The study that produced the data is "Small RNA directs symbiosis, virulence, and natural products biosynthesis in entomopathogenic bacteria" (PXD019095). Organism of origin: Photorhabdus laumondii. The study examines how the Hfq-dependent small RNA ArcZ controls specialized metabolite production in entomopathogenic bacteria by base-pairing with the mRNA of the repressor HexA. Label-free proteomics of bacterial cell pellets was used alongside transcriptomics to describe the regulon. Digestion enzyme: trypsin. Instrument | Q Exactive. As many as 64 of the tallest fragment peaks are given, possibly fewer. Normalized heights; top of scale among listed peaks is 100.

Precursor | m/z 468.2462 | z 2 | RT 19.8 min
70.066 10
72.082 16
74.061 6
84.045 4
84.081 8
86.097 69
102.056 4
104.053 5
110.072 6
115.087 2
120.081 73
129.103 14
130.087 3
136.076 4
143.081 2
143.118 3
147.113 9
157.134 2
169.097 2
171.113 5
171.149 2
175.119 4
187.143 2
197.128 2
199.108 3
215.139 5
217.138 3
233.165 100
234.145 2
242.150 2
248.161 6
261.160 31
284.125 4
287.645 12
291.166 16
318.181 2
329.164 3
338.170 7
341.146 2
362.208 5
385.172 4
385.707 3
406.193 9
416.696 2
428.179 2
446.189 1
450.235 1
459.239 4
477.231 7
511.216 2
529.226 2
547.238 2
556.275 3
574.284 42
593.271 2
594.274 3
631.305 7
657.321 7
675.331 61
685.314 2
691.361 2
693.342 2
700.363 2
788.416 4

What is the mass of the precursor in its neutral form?
It comes to 934.478 Da, via (m/z − 1.00728) × 2.

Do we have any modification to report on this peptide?
No, there is none to report.

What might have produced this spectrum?
* FITPADGSK: secure

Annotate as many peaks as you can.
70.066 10 imm. P
72.082 16 unknown
74.061 6 imm. T
84.045 4 unknown
84.081 8 imm. K-NH3
86.097 69 imm. L/I
102.056 4 unknown
104.053 5 unknown
110.072 6 unknown
115.087 2 unknown
120.081 73 imm. F
129.103 14 y1-H2O
130.087 3 y1-NH3
136.076 4 unknown
143.081 2 unknown
143.118 3 unknown
147.113 9 y1
157.134 2 unknown
169.097 2 internal-PA
171.113 5 internal-TP-CO
171.149 2 unknown
175.119 4 unknown
187.143 2 internal-IT-CO
197.128 2 internal-IT-H2O
199.108 3 internal-TP
215.139 5 internal-IT
217.138 3 unknown
233.165 100 a2
234.145 2 y2
242.150 2 unknown
248.161 6 unknown
261.160 31 b2
284.125 4 internal-PAD
287.645 12 y6 2+
291.166 16 y3
318.181 2 unknown
329.164 3 y7-H2O 2+
338.170 7 y7 2+
341.146 2 internal-PADG
362.208 5 b3
385.172 4 internal-TPAD
385.707 3 y8-H2O 2+
406.193 9 y4
416.696 2 unknown
428.179 2 internal-PADGS
446.189 1 unknown
450.235 1 unknown
459.239 4 prec-H2O 2+
477.231 7 y5
511.216 2 unknown
529.226 2 unknown
547.238 2 unknown
556.275 3 y6-H2O
574.284 42 y6
593.271 2 unknown
594.274 3 unknown
631.305 7 unknown
657.321 7 y7-H2O
675.331 61 y7
685.314 2 unknown
691.361 2 unknown
693.342 2 unknown
700.363 2 unknown
788.416 4 y8

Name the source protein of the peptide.
Transcription antiterminator/RNA stability regulator CspE (cspE, A0A6L9JUJ7), residues 20 to 28.

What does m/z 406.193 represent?
The peak at m/z 406.193 is assigned to y4, which represents the last 4 residues (DGSK), charge 1+.

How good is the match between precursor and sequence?
By calculation the m/z is 468.2453, which means an error of +2.0 ppm.